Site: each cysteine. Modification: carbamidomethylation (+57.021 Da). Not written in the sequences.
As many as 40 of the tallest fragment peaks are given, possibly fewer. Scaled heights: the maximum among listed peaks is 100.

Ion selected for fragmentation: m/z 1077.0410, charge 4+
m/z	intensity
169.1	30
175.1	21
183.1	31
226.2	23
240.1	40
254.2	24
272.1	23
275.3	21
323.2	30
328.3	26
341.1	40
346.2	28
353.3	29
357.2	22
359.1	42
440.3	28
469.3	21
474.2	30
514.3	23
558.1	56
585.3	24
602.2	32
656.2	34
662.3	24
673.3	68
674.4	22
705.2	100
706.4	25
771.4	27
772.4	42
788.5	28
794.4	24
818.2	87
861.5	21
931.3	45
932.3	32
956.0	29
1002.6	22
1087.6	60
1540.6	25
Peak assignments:
m/z 705.2: b6
m/z 818.2: b7
m/z 673.3: y6
m/z 1087.6: y10
m/z 558.1: b5
m/z 931.3: b8
m/z 359.1: b3
m/z 772.4: y7
m/z 341.1: b3-H2O
m/z 932.3: b8 iso1
m/z 602.2: y5
m/z 474.2: y4
m/z 353.3: b6++
m/z 346.2: y3
m/z 771.4: y15++
m/z 1540.6: y15
m/z 706.4: b6 iso1
m/z 585.3: y5-NH3
m/z 674.4: y6 iso1
m/z 275.3: y2
Best match: [Delta:H(2)C(2)]-CGDAQM[Oxidation]LLAEEQTQLAHLNNTAVTIPAATLSDLVAQQAQK
Probability: 0.35
Not ruled out: something else (0.65)
Neutral mass: 4304.135 Da

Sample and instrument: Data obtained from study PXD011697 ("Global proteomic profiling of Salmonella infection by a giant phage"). The material is from Salmonella phage SPN3US. The study asks whether mass spectrometry can characterise the proteome of the giant Salmonella phage SPN3US during liquid infection of Salmonella Typhimurium. Cultures were infected with phage or mock-infected with buffer and sampled at several time points after infection. Whole-cell proteins were separated by SDS-PAGE and each lane was cut into slices for LC-MS/MS. Sample conditions: material: cells; medium: M9CA medium with glucose. The enzyme used for digestion was trypsin. For these measurements the instrument was Orbitrap Fusion Lumos. Fragment masses are of low resolution, good to about 0.5 m/z.